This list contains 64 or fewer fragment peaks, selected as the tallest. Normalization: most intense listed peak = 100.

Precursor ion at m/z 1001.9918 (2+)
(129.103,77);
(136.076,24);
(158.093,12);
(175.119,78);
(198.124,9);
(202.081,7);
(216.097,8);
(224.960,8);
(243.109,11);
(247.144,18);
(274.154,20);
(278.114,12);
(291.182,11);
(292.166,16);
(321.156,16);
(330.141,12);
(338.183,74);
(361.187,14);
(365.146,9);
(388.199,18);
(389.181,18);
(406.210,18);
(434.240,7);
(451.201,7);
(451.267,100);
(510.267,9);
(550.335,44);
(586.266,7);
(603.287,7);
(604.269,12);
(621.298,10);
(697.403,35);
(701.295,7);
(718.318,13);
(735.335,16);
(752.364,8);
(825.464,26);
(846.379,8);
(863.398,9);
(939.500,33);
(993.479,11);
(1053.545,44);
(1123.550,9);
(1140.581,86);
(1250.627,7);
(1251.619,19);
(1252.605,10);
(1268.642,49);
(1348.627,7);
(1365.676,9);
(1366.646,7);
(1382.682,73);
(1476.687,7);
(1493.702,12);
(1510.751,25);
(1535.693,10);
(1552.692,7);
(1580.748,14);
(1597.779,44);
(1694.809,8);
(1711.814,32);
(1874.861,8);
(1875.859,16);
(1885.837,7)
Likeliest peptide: KYNSQNQSNNQFVLYR
Match probability: 99%
Could also be: none
Formula: C87H131N27O28; Calculated monoisotopic mass: 2001.9657 Da; Mass error: +1.7 ppm; Bond coverage: 15 of 15; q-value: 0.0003; Protein match: Kininogen-1 (KNG1, P01042); Residues: 43-58; Species: Homo sapiens; Order not shown by the fragments: none
Assignments:
(129.103,77) <unassigned>;
(136.076,24) <Y immonium>;
(158.093,12) <y1-NH3>;
(175.119,78) <y1>;
(198.124,9) <unassigned>;
(202.081,7) <int(NS)>;
(216.097,8) <int(SQ)>;
(224.960,8) <unassigned>;
(243.109,11) <int(QN)>;
(247.144,18) <int(FV)>;
(274.154,20) <b2-H2O>;
(278.114,12) <int(YN)>;
(291.182,11) <unassigned>;
(292.166,16) <b2>;
(321.156,16) <y2-NH3>;
(330.141,12) <int(NSQ)>;
(338.183,74) <y2>;
(361.187,14) <unassigned>;
(365.146,9) <int(YNS)>;
(388.199,18) <b3-H2O>;
(389.181,18) <b3-NH3>;
(406.210,18) <b3>;
(434.240,7) <y3-NH3>;
(451.201,7) <unassigned>;
(451.267,100) <y3>;
(510.267,9) <unassigned>;
(550.335,44) <y4>;
(586.266,7) <unassigned>;
(603.287,7) <b5-H2O>;
(604.269,12) <b5-NH3>;
(621.298,10) <b5>;
(697.403,35) <y5>;
(701.295,7) <unassigned>;
(718.318,13) <b6-NH3>;
(735.335,16) <b6>;
(752.364,8) <unassigned>;
(825.464,26) <y6>;
(846.379,8) <b7-NH3>;
(863.398,9) <b7>;
(939.500,33) <y7>;
(993.479,11) <p-NH3²⁺>;
(1053.545,44) <y8>;
(1123.550,9) <y9-NH3>;
(1140.581,86) <y9>;
(1250.627,7) <y10-H2O>;
(1251.619,19) <y10-NH3>;
(1252.605,10) <unassigned>;
(1268.642,49) <y10>;
(1348.627,7) <unassigned>;
(1365.676,9) <unassigned>;
(1366.646,7) <unassigned>;
(1382.682,73) <y11>;
(1476.687,7) <unassigned>;
(1493.702,12) <y12-NH3>;
(1510.751,25) <y12>;
(1535.693,10) <b13-NH3>;
(1552.692,7) <unassigned>;
(1580.748,14) <y13-NH3>;
(1597.779,44) <y13>;
(1694.809,8) <y14-NH3>;
(1711.814,32) <y14>;
(1874.861,8) <y15>;
(1875.859,16) <y15 M+1>;
(1885.837,7) <unassigned>

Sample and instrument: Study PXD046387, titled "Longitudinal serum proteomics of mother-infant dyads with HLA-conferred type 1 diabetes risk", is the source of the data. Sample source (organism): Homo sapiens. The sample: material: serum; clinical group: HLA-conferred type 1 diabetes risk; time: time of delivery. Cleavage enzyme: trypsin. MS instrument: Q Exactive HF | fragmentation: HCD.